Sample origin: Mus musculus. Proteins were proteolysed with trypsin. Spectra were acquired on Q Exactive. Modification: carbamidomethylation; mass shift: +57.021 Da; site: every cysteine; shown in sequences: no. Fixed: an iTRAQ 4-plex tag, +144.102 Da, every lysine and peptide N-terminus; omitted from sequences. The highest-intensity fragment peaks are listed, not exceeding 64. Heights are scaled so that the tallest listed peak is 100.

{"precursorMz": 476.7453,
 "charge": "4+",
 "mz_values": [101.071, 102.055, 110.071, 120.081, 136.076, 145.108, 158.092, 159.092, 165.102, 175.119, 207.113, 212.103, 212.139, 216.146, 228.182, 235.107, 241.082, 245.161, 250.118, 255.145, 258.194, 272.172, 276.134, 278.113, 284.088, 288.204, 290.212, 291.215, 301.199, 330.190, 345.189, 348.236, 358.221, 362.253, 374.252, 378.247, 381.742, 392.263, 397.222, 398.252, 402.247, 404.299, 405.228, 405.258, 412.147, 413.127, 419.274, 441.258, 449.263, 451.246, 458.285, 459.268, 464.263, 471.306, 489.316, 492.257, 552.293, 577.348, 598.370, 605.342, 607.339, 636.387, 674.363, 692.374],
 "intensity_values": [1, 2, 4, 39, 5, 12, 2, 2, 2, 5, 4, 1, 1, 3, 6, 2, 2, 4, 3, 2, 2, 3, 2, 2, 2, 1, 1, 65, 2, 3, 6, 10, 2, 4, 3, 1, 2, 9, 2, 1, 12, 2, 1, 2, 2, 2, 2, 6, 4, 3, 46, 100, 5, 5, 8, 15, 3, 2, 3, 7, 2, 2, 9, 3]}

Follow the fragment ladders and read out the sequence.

Precursor m/z = 476.7453, charge = 4+, neutral mass = 1902.952 Da.

y ions: C-terminus first, starting mass water plus a proton (19.018):
y1 291.215: +272.197 = K(+144.10)
y2 392.263: +101.048 = T
y3 489.316: +97.053 = P
y4 636.387: +147.071 = F
Difference between MH+ and the last y ion: 1267.57 = a gap, left open

Take a proton (1.007) as the start and read the b series from the N-terminus:
b1 216.146: +215.139 = A with the terminal +144.10
b2 345.189: +129.043 = E
b3 492.257: +147.068 = F
b4 605.342: +113.085 = L/I
b5 692.374: +87.032 = S

The complement of y 636.387 lies 576.21 from b 692.374: a gap, left open

These singly charged ions give only part of the sequence: AEFLS{576.21}FPTK. Mass does not tell L from I, so L stands for either.

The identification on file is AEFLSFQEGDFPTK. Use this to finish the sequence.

FQEGD accounts for the 576.21 gap (calc. 576.218).
Calculated mass 1902.961 Da; observed 1902.952 Da.

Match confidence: very high, 99%
Interpreted peaks: imm Q 101.07, imm E 102.06, imm F 120.08, intact tag 145.11, b1 216.15, y3²⁺ 245.16, y1 291.22, b2 345.19, y2-H2O 374.25, y2 392.26, a3 464.26, y3-H2O 471.31, y3 489.32, b3 492.26, a4 577.35, b4 605.34, y4 636.39, b5-H2O 674.36, b5 692.37